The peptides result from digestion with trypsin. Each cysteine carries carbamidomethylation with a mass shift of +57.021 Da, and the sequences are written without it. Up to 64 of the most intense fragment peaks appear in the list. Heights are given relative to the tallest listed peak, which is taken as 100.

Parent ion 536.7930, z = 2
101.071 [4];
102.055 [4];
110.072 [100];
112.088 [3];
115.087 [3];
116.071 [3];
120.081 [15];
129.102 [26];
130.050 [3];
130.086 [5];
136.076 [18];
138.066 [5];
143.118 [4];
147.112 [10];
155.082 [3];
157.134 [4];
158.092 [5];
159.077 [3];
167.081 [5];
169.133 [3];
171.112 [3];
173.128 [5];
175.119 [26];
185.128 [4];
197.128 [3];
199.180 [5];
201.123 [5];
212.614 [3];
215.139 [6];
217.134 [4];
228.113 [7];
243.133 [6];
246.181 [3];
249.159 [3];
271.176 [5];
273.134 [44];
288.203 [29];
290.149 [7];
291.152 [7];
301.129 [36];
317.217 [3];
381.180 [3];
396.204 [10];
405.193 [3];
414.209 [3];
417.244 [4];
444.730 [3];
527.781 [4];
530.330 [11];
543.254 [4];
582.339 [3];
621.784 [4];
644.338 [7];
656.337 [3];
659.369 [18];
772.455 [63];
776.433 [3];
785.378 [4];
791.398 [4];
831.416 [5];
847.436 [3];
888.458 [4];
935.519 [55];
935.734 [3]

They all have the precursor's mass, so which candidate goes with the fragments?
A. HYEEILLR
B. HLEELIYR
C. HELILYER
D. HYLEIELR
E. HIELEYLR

D fits best. Ion matches (b and y): 6 for A, 2 for B, 2 for C, 12 for D and 4 for E.

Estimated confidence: confident
Peak identities:
102.055: E immonium
110.072: H immonium
112.088: R-NH3 immonium
136.076: Y immonium
158.092: y1-NH3
175.119: y1
215.139: LE-CO internal
243.133: LE internal
271.176: y2-NH3
273.134: a2
288.203: y2
301.129: b2
396.204: b3-H2O
414.209: b3
417.244: y3
527.781: precursor-H2O²⁺
530.330: y4
543.254: b4
656.337: b5
659.369: y5
772.455: y6
785.378: b6
935.519: y7